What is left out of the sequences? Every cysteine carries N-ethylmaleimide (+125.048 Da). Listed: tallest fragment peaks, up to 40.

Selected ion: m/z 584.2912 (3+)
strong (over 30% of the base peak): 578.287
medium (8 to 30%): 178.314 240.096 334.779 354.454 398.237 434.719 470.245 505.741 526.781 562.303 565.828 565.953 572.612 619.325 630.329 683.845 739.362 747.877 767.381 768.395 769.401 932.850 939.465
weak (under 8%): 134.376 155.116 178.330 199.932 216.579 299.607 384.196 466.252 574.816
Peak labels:
  630.33 y(5)
  767.38 y(6)
  384.20 y(6)++
  434.72 y(7)++
  939.47 y(8)
  470.25 y(8)++
  526.78 y(9)++
  562.30 y(10)++
  619.33 y(11)++
  683.85 y(12)++
  747.88 y(13)++
  739.36 y(13)-NH3++
  240.10 b(2)-NH3
  578.29 prec-H2O+++
Suggested sequence: QQQENAIATHQAQQR, high, 99%
PTMs: none | Formula: C70H115N27O26 | Monoisotopic mass: 1749.8507 Da | Backbone bonds with an ion: 9 of 14 | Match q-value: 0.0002

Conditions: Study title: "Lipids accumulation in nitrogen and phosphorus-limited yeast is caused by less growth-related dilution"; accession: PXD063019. Organisms in this study: Yarrowia lipolytica and Rhodotorula toruloides. Protein cleavage by trypsin. Fragmented by HCD.